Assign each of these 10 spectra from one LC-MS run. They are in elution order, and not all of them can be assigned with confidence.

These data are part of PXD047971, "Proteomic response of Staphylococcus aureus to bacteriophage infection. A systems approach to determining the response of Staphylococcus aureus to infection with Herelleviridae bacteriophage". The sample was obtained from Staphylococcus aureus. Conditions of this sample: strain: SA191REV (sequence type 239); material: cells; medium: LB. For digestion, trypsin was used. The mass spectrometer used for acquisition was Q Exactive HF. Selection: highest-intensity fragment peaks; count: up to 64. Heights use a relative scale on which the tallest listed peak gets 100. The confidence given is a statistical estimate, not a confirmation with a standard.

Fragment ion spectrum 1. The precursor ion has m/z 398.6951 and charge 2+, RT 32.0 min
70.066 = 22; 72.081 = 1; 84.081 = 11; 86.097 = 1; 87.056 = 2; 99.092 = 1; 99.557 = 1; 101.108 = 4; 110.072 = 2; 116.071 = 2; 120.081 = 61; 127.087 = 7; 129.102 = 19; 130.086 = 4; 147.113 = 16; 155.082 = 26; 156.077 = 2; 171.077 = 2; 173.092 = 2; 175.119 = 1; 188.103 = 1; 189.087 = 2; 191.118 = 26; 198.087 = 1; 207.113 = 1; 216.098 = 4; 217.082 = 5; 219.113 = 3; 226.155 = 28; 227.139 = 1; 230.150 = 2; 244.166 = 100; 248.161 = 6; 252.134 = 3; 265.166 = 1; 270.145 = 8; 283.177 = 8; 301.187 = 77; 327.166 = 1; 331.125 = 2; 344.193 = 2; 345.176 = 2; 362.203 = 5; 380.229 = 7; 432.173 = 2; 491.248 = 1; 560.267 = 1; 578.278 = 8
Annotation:
mz,ion
147.11,y1 +K
248.16,y2 +T
362.20,y3 +N
491.25,y4 +E
578.28,y5 +S
219.11,b2 +AF
129.10,y1-18
130.09,y1-17
230.15,y2-18
344.19,y3-18
345.18,y3-17
560.27,y5-18
191.12,a2
331.13,int(SEN)
432.17,int(SENT)
84.08,immonium K-17
87.06,immonium N
101.11,immonium K
120.08,immonium F
Best candidate: AFSENTK (prob. 0.90)

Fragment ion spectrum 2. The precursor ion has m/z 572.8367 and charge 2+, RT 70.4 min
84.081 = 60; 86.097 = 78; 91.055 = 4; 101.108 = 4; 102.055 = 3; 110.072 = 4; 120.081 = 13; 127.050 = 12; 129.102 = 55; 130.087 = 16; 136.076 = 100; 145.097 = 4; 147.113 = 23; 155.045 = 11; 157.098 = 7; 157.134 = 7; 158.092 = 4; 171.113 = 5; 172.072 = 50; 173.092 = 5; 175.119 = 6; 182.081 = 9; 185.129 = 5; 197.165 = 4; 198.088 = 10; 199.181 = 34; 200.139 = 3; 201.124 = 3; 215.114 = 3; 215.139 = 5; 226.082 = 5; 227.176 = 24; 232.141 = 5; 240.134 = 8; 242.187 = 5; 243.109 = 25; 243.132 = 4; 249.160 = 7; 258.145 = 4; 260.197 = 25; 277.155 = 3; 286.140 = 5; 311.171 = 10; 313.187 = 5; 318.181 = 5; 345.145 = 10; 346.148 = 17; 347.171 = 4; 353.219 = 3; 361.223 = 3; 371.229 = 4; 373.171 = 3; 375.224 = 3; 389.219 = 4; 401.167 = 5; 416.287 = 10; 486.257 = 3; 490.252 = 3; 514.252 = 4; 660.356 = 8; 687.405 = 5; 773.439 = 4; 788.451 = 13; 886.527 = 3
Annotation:
mz,ion
147.11,y1 +K
260.20,y2 +L
375.22,y3 +D
490.25,y4 +D
660.36,y6 +GL
773.44,y7 +L
886.53,y8 +L
258.15,b2 +KE
371.23,b3 +L
129.10,y1-18
130.09,y1-17
242.19,y2-18
240.13,b2-18
353.22,b3-18
101.11,a1
286.14,int(GLD)
401.17,int(GLDD)
84.08,immonium K-17
86.10,immonium L/I
102.06,immonium E
Best candidate: KELLGLDDLK with an M+1 precursor (prob. 0.99)

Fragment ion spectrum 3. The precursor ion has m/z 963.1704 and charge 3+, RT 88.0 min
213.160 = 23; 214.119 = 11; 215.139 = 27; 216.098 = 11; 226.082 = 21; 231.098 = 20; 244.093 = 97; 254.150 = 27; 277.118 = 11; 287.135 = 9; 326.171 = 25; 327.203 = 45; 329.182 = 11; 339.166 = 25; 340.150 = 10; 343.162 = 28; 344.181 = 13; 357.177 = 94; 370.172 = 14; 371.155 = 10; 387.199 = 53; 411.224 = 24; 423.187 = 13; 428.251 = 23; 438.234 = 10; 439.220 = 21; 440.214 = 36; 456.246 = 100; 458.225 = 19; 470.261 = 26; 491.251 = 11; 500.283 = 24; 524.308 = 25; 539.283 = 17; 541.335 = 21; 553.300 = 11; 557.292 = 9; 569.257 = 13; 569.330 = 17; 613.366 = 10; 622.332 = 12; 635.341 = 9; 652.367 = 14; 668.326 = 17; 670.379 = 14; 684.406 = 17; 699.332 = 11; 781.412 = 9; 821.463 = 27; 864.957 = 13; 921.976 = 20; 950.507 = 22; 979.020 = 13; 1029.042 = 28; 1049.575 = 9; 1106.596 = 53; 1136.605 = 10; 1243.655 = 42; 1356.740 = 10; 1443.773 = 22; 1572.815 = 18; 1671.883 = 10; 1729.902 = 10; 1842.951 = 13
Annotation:
mz,ion
387.20,y3 +PDR
500.28,y4 +I
613.37,y5 +I
684.41,y6 +A
821.46,y7 +H
950.51,y8 +E
1049.58,y9 +V
1106.60,y10 +G
1243.66,y11 +H
622.33,y11(2+)
1356.74,y12 +L
1443.77,y13 +S
1572.82,y14 +E
1671.88,y15 +V
864.96,y16(2+) +G
1842.95,y17 +N
921.98,y17(2+)
1029.04,y19(2+) +TI
215.14,b2 +IT
370.17,y3-17
254.15,b3-18
699.33,b8-18
287.14,int(TGAG)
326.17,int(IPD)
329.18,int(TIN)
Best candidate: ITGAGTDTITINGVESLHGVEHAIIPDR with an M+1 precursor (prob. 0.98)

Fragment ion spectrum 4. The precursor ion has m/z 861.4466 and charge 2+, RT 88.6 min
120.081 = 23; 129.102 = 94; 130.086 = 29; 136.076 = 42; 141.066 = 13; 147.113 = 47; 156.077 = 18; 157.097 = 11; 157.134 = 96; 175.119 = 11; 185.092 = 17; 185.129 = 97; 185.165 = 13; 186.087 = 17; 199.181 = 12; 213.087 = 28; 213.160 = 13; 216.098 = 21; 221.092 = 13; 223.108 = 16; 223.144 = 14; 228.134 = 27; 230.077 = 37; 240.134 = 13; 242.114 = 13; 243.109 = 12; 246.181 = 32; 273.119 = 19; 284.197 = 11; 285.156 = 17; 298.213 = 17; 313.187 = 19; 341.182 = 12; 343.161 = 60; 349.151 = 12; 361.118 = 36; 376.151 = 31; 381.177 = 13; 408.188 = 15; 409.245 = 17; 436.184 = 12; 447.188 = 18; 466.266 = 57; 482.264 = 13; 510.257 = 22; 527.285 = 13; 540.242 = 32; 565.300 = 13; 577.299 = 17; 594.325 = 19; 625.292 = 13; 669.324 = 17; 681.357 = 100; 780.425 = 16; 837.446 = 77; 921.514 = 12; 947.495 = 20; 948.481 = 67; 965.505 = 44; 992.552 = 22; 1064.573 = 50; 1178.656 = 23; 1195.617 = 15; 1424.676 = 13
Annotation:
mz,ion
147.11,y1 +K
246.18,y2 +V
409.25,y3 +Y
466.27,y4 +G
594.33,y5 +Q
681.36,y6 +S
780.43,y7 +V
837.45,y8 +G
965.51,y9 +Q
1064.57,y10 +V
1195.62,y11 +M
1424.68,y13 +N(+0.98)N
185.13,b2 +AL
298.21,b3 +L
527.29,b5 +N(+0.98)N
129.10,y1-18
130.09,y1-17
577.30,y5-17
947.50,y9-18
948.48,y9-17
510.26,b5-17
157.13,a2
157.10,int(GV)
186.09,int(QG)
216.10,int(SQ)
221.09,int(GY)
228.13,int(VQ)
230.08,int(N(+0.98)N)
273.12,int(SQG)
285.16,int(VQG)
343.16,int(LN(+0.98)N)
349.15,int(QGY)
361.12,int(N(+0.98)NM)
436.18,int(SQGY)
136.08,immonium Y
Best candidate: ALLN(+0.98)NMVQGVSQGYVK (prob. 0.55); ALLNN(+0.98)MVQGVSQGYVK (prob. 0.45)

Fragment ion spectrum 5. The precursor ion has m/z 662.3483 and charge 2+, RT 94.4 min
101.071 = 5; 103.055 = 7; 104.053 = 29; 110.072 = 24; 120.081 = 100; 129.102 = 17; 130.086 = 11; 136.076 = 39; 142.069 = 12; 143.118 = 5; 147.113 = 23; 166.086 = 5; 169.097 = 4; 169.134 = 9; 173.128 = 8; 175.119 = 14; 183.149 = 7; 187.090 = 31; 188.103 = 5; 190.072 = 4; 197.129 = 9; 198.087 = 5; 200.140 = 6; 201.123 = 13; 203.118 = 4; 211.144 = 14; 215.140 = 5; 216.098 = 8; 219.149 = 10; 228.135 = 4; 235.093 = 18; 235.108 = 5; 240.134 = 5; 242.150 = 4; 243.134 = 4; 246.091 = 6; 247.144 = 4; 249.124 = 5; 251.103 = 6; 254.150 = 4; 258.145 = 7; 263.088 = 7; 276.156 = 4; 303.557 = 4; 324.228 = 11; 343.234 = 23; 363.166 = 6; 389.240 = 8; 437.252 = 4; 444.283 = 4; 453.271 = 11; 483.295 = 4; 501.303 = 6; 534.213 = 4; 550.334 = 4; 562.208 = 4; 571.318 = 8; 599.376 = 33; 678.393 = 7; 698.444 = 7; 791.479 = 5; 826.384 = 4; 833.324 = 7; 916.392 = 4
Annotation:
mz,ion
147.11,y1 +K
276.16,y2 +E
389.24,y3 +L
599.38,y5 +PL
698.44,y6 +V
263.09,b2 +MM
129.10,y1-18
130.09,y1-17
258.15,y2-18
235.09,a2
324.23,int(PLL)
363.17,int(NTF)
453.27,int(PLLE)
104.05,immonium M
120.08,immonium F
Best candidate: MMNTFVPLLEK with an M+1 precursor (prob. 0.99)

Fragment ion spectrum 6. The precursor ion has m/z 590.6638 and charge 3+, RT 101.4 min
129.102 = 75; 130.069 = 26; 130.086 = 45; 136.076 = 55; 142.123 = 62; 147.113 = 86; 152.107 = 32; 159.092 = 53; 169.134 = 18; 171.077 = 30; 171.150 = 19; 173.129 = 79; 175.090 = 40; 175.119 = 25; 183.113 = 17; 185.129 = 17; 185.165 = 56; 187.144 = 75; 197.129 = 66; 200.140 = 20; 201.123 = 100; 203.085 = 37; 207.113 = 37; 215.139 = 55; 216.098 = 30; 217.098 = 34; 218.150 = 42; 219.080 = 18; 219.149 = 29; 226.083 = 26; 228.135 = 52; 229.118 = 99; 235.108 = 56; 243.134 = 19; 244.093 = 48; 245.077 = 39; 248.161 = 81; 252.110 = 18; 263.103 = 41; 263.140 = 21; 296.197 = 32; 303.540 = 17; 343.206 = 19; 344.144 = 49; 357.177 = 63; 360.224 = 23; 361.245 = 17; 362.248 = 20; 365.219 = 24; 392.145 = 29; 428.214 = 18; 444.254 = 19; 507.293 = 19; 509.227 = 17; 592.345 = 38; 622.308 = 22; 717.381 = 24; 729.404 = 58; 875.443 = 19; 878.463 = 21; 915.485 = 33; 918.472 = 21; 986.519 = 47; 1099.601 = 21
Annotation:
mz,ion
147.11,y1 +K
218.15,y2 +A
365.22,y3 +F
183.11,y3(2+)
592.35,y5 +NL
729.40,y6 +H
915.49,y7 +W
986.52,y8 +A
1099.60,y9 +L
215.14,b2 +LT
129.10,y1-18
130.09,y1-17
200.14,y2-18
201.12,y2-17
197.13,b2-18
296.20,b3-18
187.14,a2
357.18,int(INE)
428.21,int(NELA)
509.23,int(AWHN)
159.09,immonium W
Best candidate: LTVINELAWHNLFAK with an M+1 precursor (prob. 0.99)

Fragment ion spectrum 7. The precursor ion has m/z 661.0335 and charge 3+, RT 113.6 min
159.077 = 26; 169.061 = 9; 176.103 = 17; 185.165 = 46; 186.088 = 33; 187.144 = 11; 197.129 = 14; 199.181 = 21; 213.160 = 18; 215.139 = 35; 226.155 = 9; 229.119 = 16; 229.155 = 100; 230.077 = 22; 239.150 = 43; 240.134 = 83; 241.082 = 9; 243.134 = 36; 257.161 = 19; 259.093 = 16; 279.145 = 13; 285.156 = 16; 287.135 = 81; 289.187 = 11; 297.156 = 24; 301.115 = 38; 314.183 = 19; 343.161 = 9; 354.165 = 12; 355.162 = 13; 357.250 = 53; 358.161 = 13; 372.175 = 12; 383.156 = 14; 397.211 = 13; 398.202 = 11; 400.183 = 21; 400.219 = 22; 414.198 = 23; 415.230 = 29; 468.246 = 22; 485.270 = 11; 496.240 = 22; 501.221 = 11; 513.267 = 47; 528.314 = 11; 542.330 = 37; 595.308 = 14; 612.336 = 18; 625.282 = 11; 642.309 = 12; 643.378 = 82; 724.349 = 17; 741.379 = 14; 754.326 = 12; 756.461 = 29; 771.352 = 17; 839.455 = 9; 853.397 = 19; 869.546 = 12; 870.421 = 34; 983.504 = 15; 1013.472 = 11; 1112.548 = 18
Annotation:
mz,ion
229.16,y2 +PL
357.25,y3 +K
542.33,y5 +GQ
643.38,y6 +T
756.46,y7 +I
869.55,y8 +L
213.16,b2 +VL
513.27,b5 +DNA
612.34,b6 +V
741.38,b7 +E
870.42,b8 +E
983.50,b9 +L
1112.55,b10 +E
496.24,b5-17
595.31,b6-17
724.35,b7-17
853.40,b8-17
185.17,a2
485.27,a5
285.16,int(NAV)
287.14,int(TGQ)
301.12,int(DNA)
314.18,int(GQK)
343.16,int(LDN)
354.17,int(EEL-18)
358.16,int(VEE)
372.18,int(EEL)
400.18,int(DNAV)
400.22,int(ITGQ)
414.20,int(LDNA)
415.23,int(TGQK)
501.22,int(EELE)
Best candidate: VLDNAVEELELITGQKPL (prob. 0.99)

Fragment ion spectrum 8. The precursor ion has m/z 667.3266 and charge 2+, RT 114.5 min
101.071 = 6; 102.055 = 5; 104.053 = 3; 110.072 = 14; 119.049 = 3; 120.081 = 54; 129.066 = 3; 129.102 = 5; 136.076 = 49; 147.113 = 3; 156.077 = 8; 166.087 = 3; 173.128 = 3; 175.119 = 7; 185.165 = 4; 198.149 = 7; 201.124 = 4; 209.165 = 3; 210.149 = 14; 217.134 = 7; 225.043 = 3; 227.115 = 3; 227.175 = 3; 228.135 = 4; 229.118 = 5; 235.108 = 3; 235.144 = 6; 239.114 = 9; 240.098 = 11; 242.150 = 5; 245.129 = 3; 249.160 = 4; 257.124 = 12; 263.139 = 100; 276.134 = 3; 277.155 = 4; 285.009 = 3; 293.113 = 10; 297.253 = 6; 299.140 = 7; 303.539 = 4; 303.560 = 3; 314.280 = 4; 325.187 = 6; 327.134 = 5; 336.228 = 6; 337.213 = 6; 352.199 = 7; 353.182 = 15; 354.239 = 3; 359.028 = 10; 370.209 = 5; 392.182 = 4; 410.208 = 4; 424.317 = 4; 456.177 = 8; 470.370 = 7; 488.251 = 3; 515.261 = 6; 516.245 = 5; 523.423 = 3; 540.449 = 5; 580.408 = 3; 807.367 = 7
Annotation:
mz,ion
166.09,y1 +F
263.14,y2 +P
410.21,y3 +F
257.12,b2 +QQ
370.21,b3 +I
245.13,y2-18
239.11,b2-18
240.10,b2-17
352.20,b3-18
353.18,b3-17
515.26,b4-18
516.25,b4-17
807.37,b6-18
101.07,a1
201.12,int(EV-28)
229.12,int(EV)
242.15,int(QI)
249.16,int(IY-28)
277.16,int(IY)
293.11,int(YE)
299.14,int(YY-28)
327.13,int(YY)
392.18,int(YEV)
456.18,int(YYE)
102.06,immonium E
120.08,immonium F
136.08,immonium Y
Best candidate: QQIYYEVFPF (prob. 0.99)

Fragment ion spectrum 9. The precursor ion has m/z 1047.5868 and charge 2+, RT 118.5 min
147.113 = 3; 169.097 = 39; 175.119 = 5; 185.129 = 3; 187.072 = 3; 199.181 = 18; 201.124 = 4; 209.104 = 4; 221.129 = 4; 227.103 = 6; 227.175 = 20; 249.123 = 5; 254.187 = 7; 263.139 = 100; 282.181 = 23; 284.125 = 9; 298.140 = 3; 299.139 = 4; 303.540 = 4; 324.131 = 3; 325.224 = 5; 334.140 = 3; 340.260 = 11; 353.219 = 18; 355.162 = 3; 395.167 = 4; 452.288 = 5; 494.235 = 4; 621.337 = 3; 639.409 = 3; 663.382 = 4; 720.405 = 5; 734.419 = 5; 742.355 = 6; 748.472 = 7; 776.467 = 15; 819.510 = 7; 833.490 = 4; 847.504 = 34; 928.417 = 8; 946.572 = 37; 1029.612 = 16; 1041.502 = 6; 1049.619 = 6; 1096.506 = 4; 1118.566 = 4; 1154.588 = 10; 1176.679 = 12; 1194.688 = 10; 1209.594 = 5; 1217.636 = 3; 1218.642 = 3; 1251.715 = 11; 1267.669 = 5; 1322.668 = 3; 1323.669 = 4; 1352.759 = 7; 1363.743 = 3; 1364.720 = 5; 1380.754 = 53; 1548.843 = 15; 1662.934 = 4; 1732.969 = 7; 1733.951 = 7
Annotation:
mz,ion
263.14,y2 +PF
227.18,b2 +II
340.26,b3 +L
639.41,b6 +IGE
776.47,b7 +H
847.50,b8 +A
946.57,b9 +V
1194.69,b11 +TF
1251.72,b12 +G
1380.75,b13 +E
1548.84,b15 +PA
1732.97,b17 +IA
1029.61,b10-18
1176.68,b11-18
199.18,a2
748.47,a7
819.51,a8
1352.76,a13
169.10,int(PA)
185.13,int(AI)
187.07,int(GE)
201.12,int(VT)
209.10,int(HA)
221.13,int(TF-28)
227.10,int(EP)
249.12,int(TF)
282.18,int(PAI)
284.13,int(GEP)
298.14,int(EPA)
324.13,int(GEH)
334.14,int(FGE)
353.22,int(PAIA)
355.16,int(GEPA)
395.17,int(GEHA)
452.29,int(PAIAV)
Best candidate: IILIGEHAVTFGEPAIAVPF (prob. 0.99)

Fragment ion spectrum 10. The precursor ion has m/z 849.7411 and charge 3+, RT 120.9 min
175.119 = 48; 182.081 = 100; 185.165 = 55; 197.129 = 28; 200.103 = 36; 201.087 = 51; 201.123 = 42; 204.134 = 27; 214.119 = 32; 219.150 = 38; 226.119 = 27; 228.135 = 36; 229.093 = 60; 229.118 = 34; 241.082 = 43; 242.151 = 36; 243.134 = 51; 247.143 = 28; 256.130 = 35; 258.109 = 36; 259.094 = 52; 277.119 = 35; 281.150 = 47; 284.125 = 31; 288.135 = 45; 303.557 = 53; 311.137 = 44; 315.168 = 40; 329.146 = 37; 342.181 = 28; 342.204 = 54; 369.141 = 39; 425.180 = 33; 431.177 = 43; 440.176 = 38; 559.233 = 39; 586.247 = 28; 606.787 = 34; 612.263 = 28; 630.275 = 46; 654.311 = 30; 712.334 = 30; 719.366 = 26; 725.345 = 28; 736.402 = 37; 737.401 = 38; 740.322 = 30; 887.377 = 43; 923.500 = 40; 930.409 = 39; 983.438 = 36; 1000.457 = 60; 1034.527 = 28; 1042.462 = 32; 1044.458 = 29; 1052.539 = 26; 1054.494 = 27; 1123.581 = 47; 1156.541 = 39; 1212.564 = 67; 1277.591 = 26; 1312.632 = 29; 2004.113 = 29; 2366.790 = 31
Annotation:
mz,ion
182.08,y1 +Y
281.15,y2 +V
431.18,b4
559.23,b5 +Q
630.28,b6 +A
887.38,b8 +QE
1000.46,b9 +L
284.13,b3-18
612.26,b6-18
740.32,b7-18
983.44,b9-17
311.14,int(EQA-18)
329.15,int(EQA)
425.18,int(NYF)
Best candidate: ATEEQAQELLNNVNYFGTMLVY (prob. 0.90)